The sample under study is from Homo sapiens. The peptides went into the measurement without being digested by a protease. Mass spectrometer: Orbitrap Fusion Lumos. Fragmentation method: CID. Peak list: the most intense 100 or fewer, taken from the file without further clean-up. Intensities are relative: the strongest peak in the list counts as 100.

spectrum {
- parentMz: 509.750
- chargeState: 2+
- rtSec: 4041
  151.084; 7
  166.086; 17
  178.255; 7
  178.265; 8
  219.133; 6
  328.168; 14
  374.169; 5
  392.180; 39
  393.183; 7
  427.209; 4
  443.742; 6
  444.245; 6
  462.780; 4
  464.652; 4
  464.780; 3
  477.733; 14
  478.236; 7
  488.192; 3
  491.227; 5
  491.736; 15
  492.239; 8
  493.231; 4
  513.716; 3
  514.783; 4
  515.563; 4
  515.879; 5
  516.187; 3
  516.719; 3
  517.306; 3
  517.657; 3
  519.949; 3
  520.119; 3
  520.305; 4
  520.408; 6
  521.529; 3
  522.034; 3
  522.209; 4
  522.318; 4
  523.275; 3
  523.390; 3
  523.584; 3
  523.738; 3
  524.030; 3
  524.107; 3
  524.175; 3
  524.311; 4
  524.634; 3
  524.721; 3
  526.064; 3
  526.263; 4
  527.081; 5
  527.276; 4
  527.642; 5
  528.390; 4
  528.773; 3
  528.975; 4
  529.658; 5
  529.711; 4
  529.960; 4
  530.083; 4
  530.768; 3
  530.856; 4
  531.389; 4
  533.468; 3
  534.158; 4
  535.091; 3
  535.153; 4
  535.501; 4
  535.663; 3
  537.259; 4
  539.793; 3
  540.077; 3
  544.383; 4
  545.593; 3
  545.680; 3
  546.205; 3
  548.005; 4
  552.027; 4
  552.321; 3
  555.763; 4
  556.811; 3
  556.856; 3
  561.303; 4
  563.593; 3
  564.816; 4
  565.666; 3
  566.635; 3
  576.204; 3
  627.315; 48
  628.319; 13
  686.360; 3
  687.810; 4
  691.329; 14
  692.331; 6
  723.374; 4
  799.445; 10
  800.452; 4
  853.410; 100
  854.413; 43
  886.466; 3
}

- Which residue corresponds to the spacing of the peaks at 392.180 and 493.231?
  The peaks are 101.051 apart, matching threonine (T) with residue mass 101.048.

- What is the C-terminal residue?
  Phenylalanine, symbol F.

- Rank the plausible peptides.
  MPVPTTPEF
Confidence in the match: fairly confident

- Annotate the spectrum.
  166.086 y1, 392.180 y3, 493.231 y4, 691.329 y6, 328.168 b3, 526.263 b5, 627.315 b6, 853.410 b8, 374.169 y3-H2O, 393.183 y3 M+1, 628.319 b6 M+1, 692.331 y6 M+1, 854.413 b8 M+1

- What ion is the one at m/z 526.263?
  Ion b5 is the peak at m/z 526.263: the first 5 residues (MPVPT), charge 1+.

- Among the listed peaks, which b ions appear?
  b3, b5, b6 and b8.